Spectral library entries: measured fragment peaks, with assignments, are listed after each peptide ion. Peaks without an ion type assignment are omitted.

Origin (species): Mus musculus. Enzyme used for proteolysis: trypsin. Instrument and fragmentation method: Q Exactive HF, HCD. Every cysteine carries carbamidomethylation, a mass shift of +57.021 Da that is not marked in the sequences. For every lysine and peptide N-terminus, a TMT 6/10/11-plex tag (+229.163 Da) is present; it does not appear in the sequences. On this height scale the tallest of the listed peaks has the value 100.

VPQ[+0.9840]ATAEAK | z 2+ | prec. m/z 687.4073
230.171 100 cleaved tag
298.140 8 internal PQ[+0.9840]A
301.244 38 a1
329.238 25 b1
376.276 13 y1
399.188 2 internal PQ[+0.9840]AT
447.313 13 y2
555.333 2 b3
576.357 2 y3
599.267 2 internal PQ[+0.9840]ATAE
647.393 7 y4
748.439 5 y5
819.479 8 y6
948.519 2 y7
1045.575 14 y8
Chance of being right: 0.99